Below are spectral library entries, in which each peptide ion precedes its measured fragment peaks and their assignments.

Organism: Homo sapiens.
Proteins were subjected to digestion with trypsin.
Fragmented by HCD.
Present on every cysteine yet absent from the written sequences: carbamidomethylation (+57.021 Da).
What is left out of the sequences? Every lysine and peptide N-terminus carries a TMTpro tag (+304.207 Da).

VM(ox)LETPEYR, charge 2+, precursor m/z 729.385
mz 110.071 intensity 126
mz 136.075 intensity 153 [imm. Y]
mz 158.092 intensity 69 [y_1-NH3]
mz 159.091 intensity 41
mz 175.119 intensity 354 [y_1]
mz 227.102 intensity 79
mz 230.171 intensity 122
mz 233.180 intensity 77
mz 305.215 intensity 146 [whole tag]
mz 321.155 intensity 97 [y_2-NH3]
mz 338.182 intensity 463 [y_2]
mz 354.176 intensity 63
mz 376.288 intensity 392 [a_1]
mz 404.283 intensity 245 [b_1]
mz 451.320 intensity 128
mz 475.320 intensity 84
mz 487.321 intensity 60 [b_2-CH4SO]
mz 546.395 intensity 46
mz 547.249 intensity 131 [y_4-NH3]
mz 551.319 intensity 42 [b_2]
mz 564.276 intensity 206 [y_4]
mz 574.387 intensity 73
mz 600.405 intensity 47 [b_3-CH4SO]
mz 621.297 intensity 66
mz 626.338 intensity 57
mz 645.425 intensity 128
mz 648.295 intensity 82 [y_5-NH3]
mz 662.344 intensity 90
mz 665.322 intensity 273 [y_5]
mz 675.376 intensity 51
mz 676.367 intensity 40
mz 697.384 intensity 1000 [precursor-CH4SO++]
mz 719.336 intensity 41
mz 720.407 intensity 54
mz 721.873 intensity 47
mz 793.444 intensity 69 [b_4]
mz 830.495 intensity 122 [b_5-CH4SO]
mz 848.374 intensity 103
mz 894.491 intensity 42 [b_5]
mz 905.400 intensity 60
mz 907.452 intensity 78 [y_7]
mz 933.428 intensity 43
mz 990.486 intensity 199 [y_8-CH4SO]
mz 1056.586 intensity 65 [b_7-CH4SO]
mz 1089.553 intensity 43
mz 1161.589 intensity 51
mz 1164.598 intensity 47
mz 1189.600 intensity 55
mz 1215.601 intensity 68
mz 1219.609 intensity 42
mz 1220.624 intensity 45
mz 1231.626 intensity 175
mz 1232.624 intensity 568
mz 1233.624 intensity 668
mz 1236.633 intensity 250
mz 1238.642 intensity 299
mz 1279.617 intensity 55
mz 1284.672 intensity 47
mz 1295.615 intensity 54
mz 1296.608 intensity 105
mz 1297.615 intensity 210
mz 1300.622 intensity 62
mz 1301.628 intensity 75
mz 1302.633 intensity 82
Confidence: near certain, 99%

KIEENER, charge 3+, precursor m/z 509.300
mz 110.071 intensity 239
mz 112.087 intensity 215 [imm. R-NH3]
mz 136.075 intensity 100
mz 137.687 intensity 81
mz 158.092 intensity 234 [y_1-NH3]
mz 175.119 intensity 958 [y_1]
mz 184.908 intensity 85
mz 227.756 intensity 224
mz 230.171 intensity 129
mz 233.182 intensity 142
mz 239.114 intensity 75
mz 261.291 intensity 87
mz 274.186 intensity 89
mz 304.161 intensity 203 [y_2]
mz 305.215 intensity 129 [whole tag]
mz 369.263 intensity 142 [b_1++]
mz 392.246 intensity 186
mz 418.204 intensity 300 [y_3]
mz 437.676 intensity 114
mz 451.324 intensity 111
mz 476.328 intensity 94
mz 490.328 intensity 229 [b_3++]
mz 525.816 intensity 78
mz 547.246 intensity 346 [y_4]
mz 554.847 intensity 200 [b_4++]
mz 561.298 intensity 80
mz 563.354 intensity 89
mz 611.864 intensity 229 [b_5++]
mz 648.866 intensity 110
mz 673.882 intensity 98
mz 676.376 intensity 166
mz 682.381 intensity 477
mz 682.880 intensity 752
mz 683.376 intensity 1000
mz 685.382 intensity 939
mz 697.376 intensity 106
mz 777.925 intensity 90
mz 789.373 intensity 167 [y_6]
mz 824.516 intensity 100
mz 1132.569 intensity 136
mz 1139.585 intensity 91
mz 1185.594 intensity 117
mz 1186.583 intensity 156
mz 1187.577 intensity 193
mz 1188.577 intensity 215
mz 1193.627 intensity 94
mz 1194.606 intensity 143
mz 1197.629 intensity 114
mz 1200.620 intensity 119
mz 1201.615 intensity 312
mz 1203.606 intensity 773
mz 1205.603 intensity 966
mz 1209.630 intensity 334
mz 1211.625 intensity 464
mz 1213.635 intensity 527
mz 1215.642 intensity 727
mz 1217.641 intensity 310
mz 1229.597 intensity 138
mz 1232.610 intensity 106
mz 1234.609 intensity 101
mz 1239.618 intensity 139
mz 1241.631 intensity 194
mz 1243.648 intensity 158
Confidence: very likely, 95%

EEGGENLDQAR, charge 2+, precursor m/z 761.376
mz 112.087 intensity 38 [imm. R-NH3]
mz 116.070 intensity 42
mz 151.292 intensity 29
mz 151.738 intensity 30
mz 151.850 intensity 33
mz 158.092 intensity 91 [y_1-NH3]
mz 175.119 intensity 361 [y_1]
mz 229.129 intensity 37 [y_2-NH3]
mz 230.171 intensity 85
mz 233.181 intensity 32
mz 244.092 intensity 61 [int(EN)]
mz 246.156 intensity 59 [y_2]
mz 305.215 intensity 37 [whole tag]
mz 339.178 intensity 55
mz 340.160 intensity 37
mz 356.203 intensity 69 [y_3-H2O]
mz 357.188 intensity 71 [y_3-NH3]
mz 374.214 intensity 1000 [y_3]
mz 406.263 intensity 40 [a_1]
mz 434.258 intensity 170 [b_1]
mz 471.223 intensity 30 [int(NLDQ)]
mz 472.214 intensity 55 [y_4-NH3]
mz 489.240 intensity 61 [y_4]
mz 535.304 intensity 32 [a_2]
mz 563.300 intensity 100 [b_2]
mz 602.323 intensity 55 [y_5]
mz 620.322 intensity 61 [b_3]
mz 677.342 intensity 91 [b_4]
mz 699.340 intensity 66 [y_6-NH3]
mz 716.366 intensity 185 [y_6]
mz 752.370 intensity 26 [precursor-H2O++]
mz 752.869 intensity 40 [precursor-NH3++]
mz 778.393 intensity 34 [a_5]
mz 806.385 intensity 148 [b_5]
mz 902.427 intensity 55 [y_8]
mz 920.427 intensity 212 [b_6]
mz 959.451 intensity 299 [y_9]
mz 1033.510 intensity 52 [b_7]
mz 1070.481 intensity 31 [y_10-H2O]
mz 1088.494 intensity 201 [y_10]
mz 1148.538 intensity 203 [b_8]
mz 1217.533 intensity 49
mz 1274.557 intensity 27
mz 1276.596 intensity 25 [b_9]
mz 1289.568 intensity 46
mz 1292.580 intensity 99
mz 1342.587 intensity 54
mz 1343.584 intensity 124
mz 1344.583 intensity 138
mz 1346.594 intensity 74
mz 1347.595 intensity 143
mz 1348.600 intensity 164
mz 1359.610 intensity 164
mz 1360.608 intensity 483
mz 1361.607 intensity 619
mz 1364.617 intensity 542
mz 1365.619 intensity 649
mz 1366.623 intensity 738
mz 1389.605 intensity 27
mz 1390.597 intensity 29
mz 1391.607 intensity 39
mz 1392.612 intensity 39
mz 1393.616 intensity 51
mz 1394.619 intensity 55
Confidence: near certain, 99%

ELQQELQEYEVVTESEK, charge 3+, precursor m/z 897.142
mz 110.071 intensity 72
mz 136.076 intensity 438 [imm. Y]
mz 175.119 intensity 74
mz 183.112 intensity 53 [int(VT-H2O)]
mz 201.123 intensity 65 [int(VT)]
mz 203.102 intensity 51
mz 227.748 intensity 82
mz 229.118 intensity 63 [int(EV)]
mz 230.113 intensity 85 [int(QE-CO)]
mz 230.171 intensity 192
mz 233.183 intensity 62
mz 240.098 intensity 116 [int(QE-H2O)]
mz 241.082 intensity 138
mz 242.150 intensity 177 [int(LQ)]
mz 247.108 intensity 133
mz 258.108 intensity 597 [int(QE)]
mz 265.118 intensity 123 [int(EY-CO)]
mz 275.102 intensity 85 [int(EY-H2O)]
mz 293.113 intensity 333 [int(EY)]
mz 305.215 intensity 162 [whole tag]
mz 338.205 intensity 166
mz 346.716 intensity 77
mz 371.192 intensity 246 [int(QEL)]
mz 388.289 intensity 119
mz 392.180 intensity 82 [int(YEV)]
mz 402.233 intensity 289
mz 404.145 intensity 140 [int(EYE-H2O)]
mz 421.171 intensity 102 [int(QEY)]
mz 422.154 intensity 69 [int(EYE)]
mz 434.258 intensity 301 [b_1]
mz 451.321 intensity 707 [y_1]
mz 458.241 intensity 78
mz 466.754 intensity 786
mz 499.249 intensity 57 [int(LQQE)]
mz 523.297 intensity 290
mz 547.342 intensity 390 [b_2]
mz 550.212 intensity 70 [int(QEYE)]
mz 580.363 intensity 368 [y_2]
mz 587.324 intensity 85
mz 643.336 intensity 60
mz 651.846 intensity 442
mz 652.348 intensity 629
mz 667.396 intensity 873 [y_3]
mz 675.400 intensity 784 [b_3]
mz 686.385 intensity 64
mz 778.426 intensity 79 [y_4-H2O]
mz 796.438 intensity 340 [y_4]
mz 803.458 intensity 415 [b_4]
mz 853.458 intensity 57
mz 866.450 intensity 97
mz 879.475 intensity 113
mz 904.502 intensity 62 [a_5]
mz 915.473 intensity 84 [b_5-NH3]
mz 932.501 intensity 1000 [b_5]
mz 996.551 intensity 262 [y_6]
mz 1017.587 intensity 66 [a_6]
mz 1028.562 intensity 54 [b_6-NH3]
mz 1045.585 intensity 732 [b_6]
mz 1095.618 intensity 85 [y_7]
mz 1173.644 intensity 213 [b_7]
mz 1174.646 intensity 246 [b_7 isotope]
mz 1302.687 intensity 219 [b_8]
mz 1303.689 intensity 270 [b_8 isotope]
mz 1595.797 intensity 70
Confidence: near certain, 99%

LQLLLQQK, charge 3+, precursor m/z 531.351
mz 110.458 intensity 17
mz 120.081 intensity 18
mz 158.990 intensity 20
mz 159.092 intensity 37
mz 199.181 intensity 25 [int(LL-CO)]
mz 227.175 intensity 28 [int(LL)]
mz 227.754 intensity 61
mz 230.172 intensity 28
mz 233.183 intensity 26
mz 240.098 intensity 32
mz 242.150 intensity 46 [int(QL)]
mz 254.241 intensity 16
mz 259.685 intensity 20
mz 260.345 intensity 19
mz 273.683 intensity 75
mz 281.189 intensity 40
mz 281.680 intensity 38 [y_2-NH3++]
mz 305.215 intensity 115 [whole tag]
mz 330.224 intensity 46
mz 337.196 intensity 34
mz 345.218 intensity 52
mz 388.289 intensity 33
mz 390.305 intensity 181 [a_1]
mz 417.318 intensity 20
mz 418.300 intensity 1000 [b_1]
mz 435.326 intensity 24
mz 451.321 intensity 353 [y_1]
mz 503.390 intensity 94
mz 518.363 intensity 19 [a_2]
mz 545.355 intensity 27
mz 546.358 intensity 662 [b_2]
mz 561.365 intensity 34 [y_2-H2O]
mz 562.351 intensity 120 [y_2-NH3]
mz 579.380 intensity 216 [y_2]
mz 602.419 intensity 21
mz 631.448 intensity 80 [a_3]
mz 659.442 intensity 765 [b_3]
mz 671.443 intensity 22
mz 689.454 intensity 18
mz 690.405 intensity 113 [y_3-NH3]
mz 691.419 intensity 24
mz 707.440 intensity 102 [y_3]
mz 744.529 intensity 48 [a_4]
mz 772.526 intensity 300 [b_4]
mz 785.490 intensity 31
mz 820.525 intensity 52 [y_4]
mz 885.613 intensity 46 [b_5]
mz 954.546 intensity 17
mz 1253.067 intensity 18
Confidence: near certain, 99%